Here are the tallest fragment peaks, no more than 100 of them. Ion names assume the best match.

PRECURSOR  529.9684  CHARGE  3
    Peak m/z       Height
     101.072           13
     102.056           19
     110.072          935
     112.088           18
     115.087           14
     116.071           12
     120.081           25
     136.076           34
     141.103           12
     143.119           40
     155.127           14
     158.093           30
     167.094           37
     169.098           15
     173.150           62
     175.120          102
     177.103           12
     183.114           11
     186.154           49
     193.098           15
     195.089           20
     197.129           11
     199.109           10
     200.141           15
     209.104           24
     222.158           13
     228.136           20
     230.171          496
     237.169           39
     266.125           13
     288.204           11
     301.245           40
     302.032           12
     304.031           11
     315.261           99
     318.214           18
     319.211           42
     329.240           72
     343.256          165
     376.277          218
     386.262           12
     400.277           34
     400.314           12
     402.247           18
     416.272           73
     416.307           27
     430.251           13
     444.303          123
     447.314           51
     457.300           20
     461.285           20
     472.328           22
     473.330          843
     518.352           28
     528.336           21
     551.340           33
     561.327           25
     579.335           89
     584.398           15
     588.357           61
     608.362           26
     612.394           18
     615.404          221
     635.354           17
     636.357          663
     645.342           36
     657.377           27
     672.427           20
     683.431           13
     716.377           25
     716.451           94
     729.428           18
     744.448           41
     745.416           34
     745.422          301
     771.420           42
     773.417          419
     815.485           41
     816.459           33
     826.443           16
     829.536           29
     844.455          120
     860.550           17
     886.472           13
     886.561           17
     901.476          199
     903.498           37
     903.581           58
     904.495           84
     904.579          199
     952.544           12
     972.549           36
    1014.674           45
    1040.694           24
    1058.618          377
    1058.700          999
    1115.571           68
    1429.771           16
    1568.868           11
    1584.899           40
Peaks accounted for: 110.072 (immonium H), 136.076 (immonium Y), 167.094 (int(GH-28)), 195.089 (int(GH)), 209.104 (int(HA)), 228.136 (int(AGV)), 230.171 (whole tag), 237.169 (y2^2), 266.125 (int(GHA)), 301.245 (a1), 329.240 (b1), 376.277 (y1), 416.272 (b2), 473.330 (y2), 551.340 (a3), 561.327 (b3-18), 579.335 (b3), 588.357 (y3), 608.362 (a4), 636.357 (b4), 744.448 (y5), 745.422 (a5), 773.417 (b5), 815.485 (y6), 816.459 (a6), 826.443 (b6-18), 844.455 (b6), 901.476 (b7), 952.544 (y7), 1115.571 (b9)
Likeliest peptide: [TMT6plex]-VSYGHAGVDPK[TMT6plex]
Reliability: firm
Modified residues: a TMT 6/10/11-plex tag on the N-terminus and a TMT 6/10/11-plex tag on K11 | Precursor error: +0.7 ppm | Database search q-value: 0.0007 | Protein: Beta-ketothiolase BktB (bktB, Q0KBP1) | Organism: Cupriavidus necator | Neutral mass: 1586.883 Da | Termini: one end was not made by the enzyme | Residues the ladder does not order: none

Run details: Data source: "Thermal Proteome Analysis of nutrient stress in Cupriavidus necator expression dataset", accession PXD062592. The analysed material came from Cupriavidus necator H16. Recorded for this sample: strain: H16; material: cells. Protease: trypsin. Instrument = Q Exactive. Fragments with a clear isotope pattern were recalculated as singly charged ions.